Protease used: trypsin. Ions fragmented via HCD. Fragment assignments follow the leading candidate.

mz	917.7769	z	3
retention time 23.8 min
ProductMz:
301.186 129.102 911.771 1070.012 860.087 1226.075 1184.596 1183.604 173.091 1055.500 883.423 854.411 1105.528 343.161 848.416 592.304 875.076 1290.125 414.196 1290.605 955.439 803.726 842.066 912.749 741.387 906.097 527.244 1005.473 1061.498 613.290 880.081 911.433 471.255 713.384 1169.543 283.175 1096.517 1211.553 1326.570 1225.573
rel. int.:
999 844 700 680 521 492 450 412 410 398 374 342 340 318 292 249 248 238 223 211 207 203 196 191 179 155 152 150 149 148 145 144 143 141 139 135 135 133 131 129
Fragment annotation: y(1)-H2O at 129.102, y(3)-H2O at 283.175, y(3) at 301.186, b(3) at 343.161, b(4) at 414.196, PGKED internal at 527.244, y(11)++ at 592.304, b(6) at 613.290, y(13)++ at 713.384, y(22)+++ at 803.726, y(23)+++ at 842.066, y(24)+++ at 880.081, y(8)-H2O at 883.423, parent-H2O+++ at 911.771, y(19)-NH3++ at 1061.498, y(19)++ at 1070.012, b(10) at 1096.517, y(20)++ at 1105.528, y(21)++ at 1169.543, y(11) at 1183.604, b(11) at 1211.553, b(22)++ at 1226.075, b(12) at 1326.570
Leading candidate: LNDAQAPKEEDN(deam)NKPGKEDNNKPGK 80%; LNDAQAPKEEDNN(deam)KPGKEDNNKPGK 10%
Neutral mass: 2750.309 Da